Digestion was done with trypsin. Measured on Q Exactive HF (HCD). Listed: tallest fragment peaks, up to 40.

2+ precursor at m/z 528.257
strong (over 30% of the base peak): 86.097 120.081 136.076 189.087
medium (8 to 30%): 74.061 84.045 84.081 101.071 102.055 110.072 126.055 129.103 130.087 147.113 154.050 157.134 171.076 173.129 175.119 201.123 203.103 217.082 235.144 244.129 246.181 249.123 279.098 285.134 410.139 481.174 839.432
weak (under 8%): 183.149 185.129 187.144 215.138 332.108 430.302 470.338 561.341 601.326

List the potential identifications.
{"SEDYMAIVK": "very strong"}

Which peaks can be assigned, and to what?
y1 +K: 147.11
y2 +V: 246.18
y4 +AI: 430.30
y5 +M: 561.34
y7 +DY: 839.43
b2 +SE: 217.08
b3 +D: 332.11
y1-H2O: 129.10
y1-NH3: 130.09
a2: 189.09
internal AI-CO: 157.13
internal AI: 185.13
internal DY: 279.10
internal DYM: 410.14
internal DYMA: 481.17
immonium E-H2O: 84.05
immonium K-NH3: 84.08
immonium L/I: 86.10
immonium E: 102.06
immonium Y: 136.08

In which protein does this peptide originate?
Multifunctional procollagen lysine hydroxylase and glycosyltransferase (let-268, Q20679, Caenorhabditis elegans), residues 430 to 438.

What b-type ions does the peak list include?
b2 and b3.

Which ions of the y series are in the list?
y1, y2, y4, y5 and y7.

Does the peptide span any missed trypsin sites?
No site was missed.